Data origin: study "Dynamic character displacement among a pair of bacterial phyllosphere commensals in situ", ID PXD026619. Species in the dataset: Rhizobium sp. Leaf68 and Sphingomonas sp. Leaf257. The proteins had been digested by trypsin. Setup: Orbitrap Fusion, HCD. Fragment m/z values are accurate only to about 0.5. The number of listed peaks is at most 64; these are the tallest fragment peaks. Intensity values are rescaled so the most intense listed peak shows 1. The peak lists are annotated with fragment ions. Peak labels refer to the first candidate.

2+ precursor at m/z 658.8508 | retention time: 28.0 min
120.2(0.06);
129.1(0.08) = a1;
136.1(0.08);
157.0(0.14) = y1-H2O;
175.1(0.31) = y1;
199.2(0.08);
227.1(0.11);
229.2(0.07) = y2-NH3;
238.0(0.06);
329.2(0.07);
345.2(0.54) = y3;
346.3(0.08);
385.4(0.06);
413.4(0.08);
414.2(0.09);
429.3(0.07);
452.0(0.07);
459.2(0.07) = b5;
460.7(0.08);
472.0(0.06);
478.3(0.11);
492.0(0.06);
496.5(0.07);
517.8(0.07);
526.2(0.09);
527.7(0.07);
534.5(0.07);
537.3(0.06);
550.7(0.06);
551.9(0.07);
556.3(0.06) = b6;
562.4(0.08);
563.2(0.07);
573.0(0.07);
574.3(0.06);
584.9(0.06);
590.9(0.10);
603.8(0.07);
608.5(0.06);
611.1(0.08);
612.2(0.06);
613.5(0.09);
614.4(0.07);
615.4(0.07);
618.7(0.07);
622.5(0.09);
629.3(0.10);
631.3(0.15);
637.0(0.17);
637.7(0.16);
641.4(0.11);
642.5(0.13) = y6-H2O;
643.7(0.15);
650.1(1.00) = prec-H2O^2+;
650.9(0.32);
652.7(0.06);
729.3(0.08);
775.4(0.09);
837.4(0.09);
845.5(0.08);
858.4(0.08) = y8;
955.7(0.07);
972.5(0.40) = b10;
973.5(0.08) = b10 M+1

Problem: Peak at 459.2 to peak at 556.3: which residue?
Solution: With a residue mass of 97.1, proline (P) matches the gap of 97.1.

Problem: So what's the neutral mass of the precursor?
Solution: (m/z − 1.00728) × 2 = 1315.687 Da.

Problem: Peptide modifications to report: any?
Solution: Negative.

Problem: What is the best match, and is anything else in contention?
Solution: RGSSAPTISDVAR
How sure: 99%
Other contenders: none close

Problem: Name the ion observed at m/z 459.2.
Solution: m/z 459.2 is labelled b5, which refers to the first 5 residues (RGSSA), charge 1+.

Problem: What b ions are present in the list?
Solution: b5, b6 and b10.